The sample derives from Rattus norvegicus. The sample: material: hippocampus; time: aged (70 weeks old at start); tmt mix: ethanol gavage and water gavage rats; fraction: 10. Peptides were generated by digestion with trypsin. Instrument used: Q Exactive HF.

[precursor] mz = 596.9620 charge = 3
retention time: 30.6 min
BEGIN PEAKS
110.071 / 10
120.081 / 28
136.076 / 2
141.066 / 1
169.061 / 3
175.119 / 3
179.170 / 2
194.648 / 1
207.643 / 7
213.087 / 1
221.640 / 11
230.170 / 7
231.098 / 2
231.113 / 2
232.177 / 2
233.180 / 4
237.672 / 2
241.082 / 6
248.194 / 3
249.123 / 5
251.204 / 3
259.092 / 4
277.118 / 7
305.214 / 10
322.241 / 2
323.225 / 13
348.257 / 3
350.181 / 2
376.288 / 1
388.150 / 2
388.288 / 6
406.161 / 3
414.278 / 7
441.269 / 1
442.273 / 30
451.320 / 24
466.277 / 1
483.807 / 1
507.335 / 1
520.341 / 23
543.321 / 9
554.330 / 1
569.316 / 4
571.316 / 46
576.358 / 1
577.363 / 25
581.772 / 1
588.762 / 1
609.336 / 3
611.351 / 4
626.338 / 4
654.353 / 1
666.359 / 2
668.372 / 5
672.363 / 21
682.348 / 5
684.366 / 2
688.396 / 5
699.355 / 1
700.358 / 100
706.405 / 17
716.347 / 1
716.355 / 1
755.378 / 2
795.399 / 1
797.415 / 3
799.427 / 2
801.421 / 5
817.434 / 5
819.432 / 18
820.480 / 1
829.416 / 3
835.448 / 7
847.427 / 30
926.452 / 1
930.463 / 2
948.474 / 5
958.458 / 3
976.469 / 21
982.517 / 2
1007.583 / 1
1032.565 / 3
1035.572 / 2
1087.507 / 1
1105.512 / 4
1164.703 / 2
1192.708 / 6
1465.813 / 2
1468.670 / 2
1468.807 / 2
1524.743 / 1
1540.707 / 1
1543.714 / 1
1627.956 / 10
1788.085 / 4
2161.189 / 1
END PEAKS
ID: no reliable match